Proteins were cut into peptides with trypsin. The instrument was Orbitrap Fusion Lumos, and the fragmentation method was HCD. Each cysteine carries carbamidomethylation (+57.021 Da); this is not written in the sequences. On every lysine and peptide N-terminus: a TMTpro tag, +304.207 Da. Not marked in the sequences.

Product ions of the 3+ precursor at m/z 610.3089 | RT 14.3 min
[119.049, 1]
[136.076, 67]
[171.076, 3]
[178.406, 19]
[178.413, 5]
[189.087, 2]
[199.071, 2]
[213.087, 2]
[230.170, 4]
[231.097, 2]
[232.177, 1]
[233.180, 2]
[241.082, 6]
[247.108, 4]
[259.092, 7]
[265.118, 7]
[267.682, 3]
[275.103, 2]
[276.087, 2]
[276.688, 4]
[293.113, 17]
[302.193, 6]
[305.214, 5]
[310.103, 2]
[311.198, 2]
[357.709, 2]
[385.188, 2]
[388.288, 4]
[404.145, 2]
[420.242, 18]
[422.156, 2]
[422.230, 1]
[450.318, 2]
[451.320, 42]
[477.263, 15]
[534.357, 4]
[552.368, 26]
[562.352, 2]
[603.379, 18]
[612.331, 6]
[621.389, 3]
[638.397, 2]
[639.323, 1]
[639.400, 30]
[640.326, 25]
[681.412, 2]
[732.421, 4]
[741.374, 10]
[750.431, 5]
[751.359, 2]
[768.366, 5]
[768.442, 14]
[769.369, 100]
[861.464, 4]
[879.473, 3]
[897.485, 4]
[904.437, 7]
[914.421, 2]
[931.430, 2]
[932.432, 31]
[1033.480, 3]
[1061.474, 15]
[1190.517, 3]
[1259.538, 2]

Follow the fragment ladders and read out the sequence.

The precursor ion at m/z 610.3089 carries charge 3+, so its neutral mass is 1827.905 Da.

Starting from water plus a proton (19.018), the y series reads from the C-terminus:
y1 451.320: +432.302 = K(+304.21)
y2 552.368: +101.048 = T
y3 639.400: +87.032 = S
y4 768.442: +129.042 = E
y5 897.485: +129.043 = E
Remaining mass between the last y ion and MH+: 931.43 = residues not identified by this step

The b ladder begins at 1.007 (a proton) and is read from the N-terminus:
b1 420.242: +419.235 = tentatively D, after taking off the terminal +304.21
b2 477.263: +57.021 = G
b3 640.326: +163.063 = Y
b4 769.369: +129.043 = E
b5 932.432: +163.063 = Y
b6 1061.474: +129.042 = E
b7 1190.517: +129.043 = E
From the final b ion to the full peptide (MH+, water subtracted): 620.38 = residues not identified by this step

Combined: (419.235 Da)GYEYEESTK. These steps give only the mass of each gap.

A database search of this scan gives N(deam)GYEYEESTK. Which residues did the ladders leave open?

Gap 419.235 -> (tmtpro)-N(deam) (419.234)
Its calculated mass is 1827.902 Da, and the precursor gives 1827.905.

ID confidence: 99%
Peak assignments: {"immonium Y": 136.076, "int(ST-H2O)": 171.076, "int(ST)": 189.087, "int(EE-CO)": 231.097, "int(EE-H2O)": 241.082, "int(EE)": 259.092, "int(YE-CO)": 265.118, "y2-H2O++": 267.682, "int(YE-H2O)": 275.103, "y2++": 276.688, "int(YE)": 293.113, "tag ion": 305.214, "y3-H2O++": 311.198, "int(EYE-H2O)": 404.145, "b1": 420.242, "int(EYE)": 422.156, "y1": 451.320, "b2": 477.263, "y2-H2O": 534.357, "y2": 552.368, "a3": 612.331, "y3-H2O": 621.389, "y3": 639.400, "b3": 640.326, "a4": 741.374, "y4-H2O": 750.431, "b4-H2O": 751.359, "y4": 768.442, "b4": 769.369, "y5-H2O": 879.473, "y5": 897.485, "a5": 904.437, "b5-H2O": 914.421, "b5": 932.432, "a6": 1033.480, "b6": 1061.474, "b7": 1190.517, "b8-H2O": 1259.538}